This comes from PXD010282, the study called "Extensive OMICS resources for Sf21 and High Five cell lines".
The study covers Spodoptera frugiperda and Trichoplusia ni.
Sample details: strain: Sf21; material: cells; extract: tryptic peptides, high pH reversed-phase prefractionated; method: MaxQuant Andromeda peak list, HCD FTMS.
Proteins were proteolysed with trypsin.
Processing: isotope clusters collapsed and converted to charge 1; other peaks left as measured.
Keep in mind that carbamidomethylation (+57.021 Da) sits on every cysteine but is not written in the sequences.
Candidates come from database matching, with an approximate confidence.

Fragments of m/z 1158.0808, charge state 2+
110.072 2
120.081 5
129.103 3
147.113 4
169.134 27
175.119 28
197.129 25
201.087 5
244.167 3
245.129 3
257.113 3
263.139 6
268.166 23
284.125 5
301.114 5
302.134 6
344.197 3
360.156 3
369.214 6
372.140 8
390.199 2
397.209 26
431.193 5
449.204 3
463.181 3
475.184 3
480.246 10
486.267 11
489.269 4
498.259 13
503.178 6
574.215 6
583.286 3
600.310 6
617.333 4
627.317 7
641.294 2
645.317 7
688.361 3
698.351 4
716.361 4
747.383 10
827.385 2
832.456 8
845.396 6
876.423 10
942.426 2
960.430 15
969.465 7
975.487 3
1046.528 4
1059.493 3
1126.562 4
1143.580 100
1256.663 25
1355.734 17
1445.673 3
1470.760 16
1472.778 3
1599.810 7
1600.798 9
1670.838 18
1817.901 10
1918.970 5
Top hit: PVAETFAEDVIPAVEFNPVDR (firm, 99%)
Modified residues: none | Elemental formula: C105H159N25O34 | Calculated mass: 2314.1481 Da | Precursor error: -0.5 ppm | Neutral mass: 2314.147 Da | Order taken from the database: P1-V2, P18-D20
Matched peaks: 120.081 imm(F) | 169.134 a2 | 175.119 y1 | 197.129 b2 | 201.087 int. AE | 268.166 b3 | 284.125 int. AET-H2O | 302.134 int. AET | 369.214 a4 | 397.209 b4 | 449.204 int. AETF | 463.181 int. FAED | 480.246 b5-H2O | 486.267 y4 | 498.259 b5 | 583.286 y5-NH3 | 600.310 y5 | 627.317 b6-H2O | 698.351 b7-H2O | 716.361 b7 | 747.383 y6 | 876.423 y7 | 942.426 b9-H2O | 960.430 b9 | 975.487 y8 | 1046.528 y9 | 1059.493 b10 | 1126.562 y10-NH3 | 1143.580 y10 | 1256.663 y11 | 1355.734 y12 | 1470.760 y13 | 1599.810 y14 | 1670.838 y15 | 1817.901 y16 | 1918.970 y17